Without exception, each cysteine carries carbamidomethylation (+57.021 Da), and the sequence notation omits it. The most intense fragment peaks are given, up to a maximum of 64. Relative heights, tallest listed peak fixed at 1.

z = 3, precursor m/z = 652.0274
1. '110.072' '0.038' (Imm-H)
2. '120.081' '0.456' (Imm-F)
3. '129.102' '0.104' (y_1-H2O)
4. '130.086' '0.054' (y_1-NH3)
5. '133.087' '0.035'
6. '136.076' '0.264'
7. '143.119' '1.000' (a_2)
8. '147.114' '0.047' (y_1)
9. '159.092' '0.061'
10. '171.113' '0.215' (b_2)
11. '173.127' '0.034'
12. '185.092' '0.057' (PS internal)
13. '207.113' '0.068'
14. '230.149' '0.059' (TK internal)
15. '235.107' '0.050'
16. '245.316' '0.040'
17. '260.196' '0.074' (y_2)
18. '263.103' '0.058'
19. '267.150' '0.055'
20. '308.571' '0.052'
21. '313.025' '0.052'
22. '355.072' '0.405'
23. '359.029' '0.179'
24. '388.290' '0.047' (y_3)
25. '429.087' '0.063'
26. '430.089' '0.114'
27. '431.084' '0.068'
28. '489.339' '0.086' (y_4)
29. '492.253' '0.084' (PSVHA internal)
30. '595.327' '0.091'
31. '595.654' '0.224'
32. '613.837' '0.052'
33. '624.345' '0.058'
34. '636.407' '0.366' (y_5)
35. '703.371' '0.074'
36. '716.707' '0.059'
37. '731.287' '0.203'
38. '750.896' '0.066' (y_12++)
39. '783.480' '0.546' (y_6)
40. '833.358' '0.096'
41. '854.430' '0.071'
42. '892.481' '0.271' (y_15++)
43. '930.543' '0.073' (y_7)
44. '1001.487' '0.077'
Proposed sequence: GLPSVHAFNTFFFTKLK
Conf.: 0.99
Competing matches: none
PTMs: none; Precursor mass error: +4.7 ppm; Bond coverage: 9 of 16; Protein match: Sentrin-specific protease 1 (SENP1, Q9P0U3); Species: Homo sapiens; Observed mass: 1953.060 Da

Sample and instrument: The sample is from Homo sapiens. Enzymatic digestion was performed using trypsin. Fragmentation | HCD.